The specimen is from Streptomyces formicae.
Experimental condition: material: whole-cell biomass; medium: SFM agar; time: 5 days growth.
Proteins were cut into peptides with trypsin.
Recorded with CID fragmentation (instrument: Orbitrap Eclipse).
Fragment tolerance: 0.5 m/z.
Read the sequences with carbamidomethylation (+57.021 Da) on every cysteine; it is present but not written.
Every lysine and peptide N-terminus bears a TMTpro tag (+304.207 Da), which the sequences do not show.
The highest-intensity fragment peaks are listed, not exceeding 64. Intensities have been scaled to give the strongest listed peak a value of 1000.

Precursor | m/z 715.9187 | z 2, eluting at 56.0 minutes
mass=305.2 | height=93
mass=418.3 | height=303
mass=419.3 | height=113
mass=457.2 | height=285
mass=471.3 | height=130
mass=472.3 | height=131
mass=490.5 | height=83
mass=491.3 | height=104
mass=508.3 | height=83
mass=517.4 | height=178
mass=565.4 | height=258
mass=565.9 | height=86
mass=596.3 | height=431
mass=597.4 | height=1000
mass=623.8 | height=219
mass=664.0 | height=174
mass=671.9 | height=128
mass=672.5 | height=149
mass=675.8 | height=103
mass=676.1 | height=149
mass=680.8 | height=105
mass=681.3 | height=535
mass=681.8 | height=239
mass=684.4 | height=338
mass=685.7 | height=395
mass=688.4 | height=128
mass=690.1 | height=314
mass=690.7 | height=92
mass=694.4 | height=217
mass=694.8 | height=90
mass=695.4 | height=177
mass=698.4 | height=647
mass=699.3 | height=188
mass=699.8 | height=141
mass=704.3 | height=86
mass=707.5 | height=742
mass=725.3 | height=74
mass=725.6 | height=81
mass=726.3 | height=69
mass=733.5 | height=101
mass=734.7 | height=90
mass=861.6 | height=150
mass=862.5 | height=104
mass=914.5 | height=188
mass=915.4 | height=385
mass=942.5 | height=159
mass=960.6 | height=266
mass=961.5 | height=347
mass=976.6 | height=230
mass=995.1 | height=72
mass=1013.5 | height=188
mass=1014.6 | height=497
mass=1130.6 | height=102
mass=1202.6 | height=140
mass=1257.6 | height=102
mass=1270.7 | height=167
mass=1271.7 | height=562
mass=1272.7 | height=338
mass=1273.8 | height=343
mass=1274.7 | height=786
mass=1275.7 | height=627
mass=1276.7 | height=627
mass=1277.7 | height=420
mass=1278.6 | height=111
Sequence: LVSEQVPAGAR - high
Modified residues: only the fixed ones; Theoretical neutral mass: 1429.8214 Da; Error: +1.0 ppm; Share of listed intensity explained: 17%; Bond coverage: 5 of 10; Protein match: 4-nitrophenylphosphatase (KY5_1691c, A0A291Q4T3); Residues whose order the peaks leave open: S3-E4, P7-R11
What each peak is: {"y7": 698.4, "b1": 418.3, "b6": 960.6, "y9": 914.5, "y7 iso1": 699.3, "y10": 1013.5, "b2": 517.4, "b6-H2O": 942.5, "b5": 861.6, "y5": 471.3, "b1 iso1": 419.3, "b5 iso1": 862.5, "b4": 733.5}